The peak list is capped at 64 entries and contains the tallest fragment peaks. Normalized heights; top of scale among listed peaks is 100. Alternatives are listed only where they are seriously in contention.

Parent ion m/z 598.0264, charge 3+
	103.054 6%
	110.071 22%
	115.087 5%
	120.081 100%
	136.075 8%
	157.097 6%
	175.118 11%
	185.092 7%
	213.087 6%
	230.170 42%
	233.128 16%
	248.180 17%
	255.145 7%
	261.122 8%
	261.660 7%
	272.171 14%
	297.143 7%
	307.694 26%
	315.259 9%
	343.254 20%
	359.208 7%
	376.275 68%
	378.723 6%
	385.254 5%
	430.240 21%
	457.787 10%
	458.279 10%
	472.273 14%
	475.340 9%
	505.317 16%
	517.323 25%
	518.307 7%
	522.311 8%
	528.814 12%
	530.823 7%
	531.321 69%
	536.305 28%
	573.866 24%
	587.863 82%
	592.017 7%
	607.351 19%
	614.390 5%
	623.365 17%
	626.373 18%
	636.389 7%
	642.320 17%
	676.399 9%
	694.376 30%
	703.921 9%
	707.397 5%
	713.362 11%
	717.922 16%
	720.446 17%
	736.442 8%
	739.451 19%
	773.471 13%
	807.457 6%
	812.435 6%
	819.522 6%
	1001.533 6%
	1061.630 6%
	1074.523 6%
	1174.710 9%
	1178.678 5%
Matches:
#1 (+229.16)-RLDLSELLTHIPR 99%
Modifications: a TMT 6/10/11-plex tag on the N-terminus
Cleavages seen: 8 of 12
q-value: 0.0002
Source protein: Hdc homolog, cell cycle regulator (HECA, A0A8V0XR14)
Protein positions: 283-295
Taxon: Gallus gallus
Precursor neutral mass: 1791.057 Da
Fragment annotation:
y1 175.118
y2 272.171
y3 385.254
y4 522.311
y4^2 261.660
y5 623.365
y6 736.442
y10 1178.678
b3^2 307.694
b6^2 472.273
b7^2 528.814
y2-NH3 255.145
precursor-H2O^3 592.017
Imm-H 110.071
whole tag 230.170

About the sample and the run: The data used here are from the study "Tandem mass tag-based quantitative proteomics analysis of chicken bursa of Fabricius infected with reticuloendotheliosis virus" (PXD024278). The origin of the sample is Gallus gallus. Sample conditions: strain: specific-pathogen-free chicken; material: bursa of Fabricius; fraction: 5. The enzyme used for digestion was trypsin. Measured on Q Exactive Plus (HCD).